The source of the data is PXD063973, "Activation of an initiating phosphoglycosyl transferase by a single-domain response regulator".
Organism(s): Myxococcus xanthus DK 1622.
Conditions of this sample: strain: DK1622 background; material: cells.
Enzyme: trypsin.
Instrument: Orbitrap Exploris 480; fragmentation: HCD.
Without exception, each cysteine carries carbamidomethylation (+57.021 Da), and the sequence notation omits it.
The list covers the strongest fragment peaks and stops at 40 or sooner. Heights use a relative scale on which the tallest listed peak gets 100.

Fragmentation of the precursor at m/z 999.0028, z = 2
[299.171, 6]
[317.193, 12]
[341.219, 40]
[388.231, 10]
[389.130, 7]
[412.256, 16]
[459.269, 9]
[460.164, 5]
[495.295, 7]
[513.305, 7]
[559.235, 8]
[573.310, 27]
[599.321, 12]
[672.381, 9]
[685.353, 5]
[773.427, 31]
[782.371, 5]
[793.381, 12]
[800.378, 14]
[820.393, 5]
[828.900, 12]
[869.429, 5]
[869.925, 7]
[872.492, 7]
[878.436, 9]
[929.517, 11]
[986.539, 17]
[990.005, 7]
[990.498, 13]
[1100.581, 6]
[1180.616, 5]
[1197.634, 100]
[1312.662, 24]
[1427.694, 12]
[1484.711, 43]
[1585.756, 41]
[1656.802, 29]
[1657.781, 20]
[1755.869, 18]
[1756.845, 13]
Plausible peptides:
- IQVATGDDPNGGVTVNAAAAR (firm, 99%)
PTMs: none | Chemical formula: C82H137N27O31 | Theoretical neutral mass: 1995.9974 Da | Mass error: -3.2 ppm | Matched intensity: 93% | Bonds covered: 17 of 20 | From protein: LysM domain protein (MXAN_0563, Q1DEU1) | Location: 410-430 | Taxon: Myxococcus xanthus | Neutral mass: 1995.991 Da
Explained peaks: int QVA 299.171, y3+ 317.193, b3+ 341.219, y4+ 388.231, int TGDD 389.130, b4+ 412.256, y5+ 459.269, b5-H2O+ 495.295, b5+ 513.305, y6+ 573.310, y13++ 599.321, y7+ 672.381, b7+ 685.353, y8+ 773.427, b8-H2O+ 782.371, y17++ 793.381, b8+ 800.378, y18-NH3++ 820.393, y18++ 828.900, y19-H2O++ 869.429, y19-NH3++ 869.925, y9+ 872.492, y19++ 878.436, y10+ 929.517, y11+ 986.539, precursor-H2O++ 990.005, precursor-NH3++ 990.498, y12+ 1100.581, y13-NH3+ 1180.616, y13+ 1197.634, y14+ 1312.662, y15+ 1427.694, y16+ 1484.711, y17+ 1585.756, y18+ 1656.802, y19+ 1755.869